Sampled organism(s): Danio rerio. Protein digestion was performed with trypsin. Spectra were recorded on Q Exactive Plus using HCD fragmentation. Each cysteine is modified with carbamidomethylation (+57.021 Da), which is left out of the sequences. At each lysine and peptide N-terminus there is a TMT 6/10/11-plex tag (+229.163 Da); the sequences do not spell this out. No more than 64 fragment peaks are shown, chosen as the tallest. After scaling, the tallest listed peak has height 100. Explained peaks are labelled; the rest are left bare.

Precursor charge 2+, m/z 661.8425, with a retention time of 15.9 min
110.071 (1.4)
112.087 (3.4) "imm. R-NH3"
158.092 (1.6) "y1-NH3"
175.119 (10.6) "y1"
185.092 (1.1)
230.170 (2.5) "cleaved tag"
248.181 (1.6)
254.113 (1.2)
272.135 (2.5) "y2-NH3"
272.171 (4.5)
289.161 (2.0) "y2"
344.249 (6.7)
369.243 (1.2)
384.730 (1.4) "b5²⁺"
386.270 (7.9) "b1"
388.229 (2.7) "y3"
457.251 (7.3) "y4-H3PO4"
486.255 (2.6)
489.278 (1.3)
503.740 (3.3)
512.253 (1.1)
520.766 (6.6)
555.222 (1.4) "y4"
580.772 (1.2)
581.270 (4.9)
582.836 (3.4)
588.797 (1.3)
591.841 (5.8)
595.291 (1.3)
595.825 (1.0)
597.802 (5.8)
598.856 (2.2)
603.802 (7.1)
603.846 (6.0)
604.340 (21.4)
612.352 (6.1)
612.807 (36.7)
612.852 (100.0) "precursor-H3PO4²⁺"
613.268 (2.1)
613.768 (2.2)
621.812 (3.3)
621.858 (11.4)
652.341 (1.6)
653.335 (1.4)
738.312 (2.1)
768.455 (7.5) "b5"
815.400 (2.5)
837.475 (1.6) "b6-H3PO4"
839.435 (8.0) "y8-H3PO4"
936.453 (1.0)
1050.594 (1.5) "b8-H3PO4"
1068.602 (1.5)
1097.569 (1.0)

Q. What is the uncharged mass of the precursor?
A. (m/z − 1.00728) × 2 = 1321.670 Da.

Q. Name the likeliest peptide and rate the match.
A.
1) RPLGDS[Phospho]VNR, probability 0.99

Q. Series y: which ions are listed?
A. y1, y2, y3 and y4.

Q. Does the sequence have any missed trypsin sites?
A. Missed sites: 0.

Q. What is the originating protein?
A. Neurobeachin-like protein 2 (nbeal1, A0A0R4IDF6), residues 1349 to 1357.